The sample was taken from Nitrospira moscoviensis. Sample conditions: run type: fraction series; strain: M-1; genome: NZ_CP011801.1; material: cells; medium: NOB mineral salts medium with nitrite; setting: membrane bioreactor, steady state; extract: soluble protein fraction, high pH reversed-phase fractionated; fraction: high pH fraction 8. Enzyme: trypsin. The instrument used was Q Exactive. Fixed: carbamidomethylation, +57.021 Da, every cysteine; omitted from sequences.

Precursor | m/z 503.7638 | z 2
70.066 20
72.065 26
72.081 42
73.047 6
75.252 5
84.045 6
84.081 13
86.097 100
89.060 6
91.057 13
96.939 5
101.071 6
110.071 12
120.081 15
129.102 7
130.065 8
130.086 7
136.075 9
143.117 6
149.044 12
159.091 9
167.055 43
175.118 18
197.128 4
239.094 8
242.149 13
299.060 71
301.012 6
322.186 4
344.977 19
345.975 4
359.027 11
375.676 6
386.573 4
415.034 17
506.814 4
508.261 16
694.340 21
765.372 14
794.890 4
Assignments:
175.118  y1+
322.186  y2+
508.261  y3+
694.340  y4+
765.372  y5+
242.149  b3+
101.071  a2+
86.097  L/I immonium
120.081  F immonium
159.091  W immonium
Sequence: AGLAWWFR
Probability correct: 99%
Other possibilities: none in contention
Modified residues: none
Elemental formula: C51H67N13O9
Precursor error: -5.4 ppm
Matched intensity: 35%
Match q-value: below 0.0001
From protein: Putative Micrococcal nuclease-like nuclease (NITMOv2_1938, A0A0K2GCN5)
Location: 114-121
Protein's organism: Nitrospira moscoviensis
Observed mass: 1005.513 Da
Order not fixed by the main ion series: A1-L3